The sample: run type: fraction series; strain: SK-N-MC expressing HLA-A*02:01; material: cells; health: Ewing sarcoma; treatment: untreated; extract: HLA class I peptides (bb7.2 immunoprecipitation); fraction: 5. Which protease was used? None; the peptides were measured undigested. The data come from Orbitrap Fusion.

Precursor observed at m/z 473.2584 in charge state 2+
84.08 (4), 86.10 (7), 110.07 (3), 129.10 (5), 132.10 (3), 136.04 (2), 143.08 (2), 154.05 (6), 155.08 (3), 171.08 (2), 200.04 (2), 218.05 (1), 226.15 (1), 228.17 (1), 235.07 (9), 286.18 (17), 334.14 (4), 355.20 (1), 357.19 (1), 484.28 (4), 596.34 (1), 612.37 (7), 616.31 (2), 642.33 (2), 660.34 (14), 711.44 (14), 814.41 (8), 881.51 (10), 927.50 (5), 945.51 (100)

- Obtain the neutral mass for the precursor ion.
  It comes to 944.502 Da, via (m/z − 1.00728) × 2.

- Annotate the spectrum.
  y1 (132.10); y3 (286.18); y5 (484.28); y6 (612.37); y7 (711.44); b2 (235.07); b3 (334.14); b6 (660.34); b8 (814.41); b2-CH4SO (171.08); b6-CH4SO (596.34); b6-H2O (642.33); prec (945.51); K-NH3 immonium (84.08); L/I immonium (86.10)

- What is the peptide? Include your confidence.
  SM(+15.99)VKPTPGL
Reliability: 99%

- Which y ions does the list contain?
  y1, y3, y5, y6 and y7.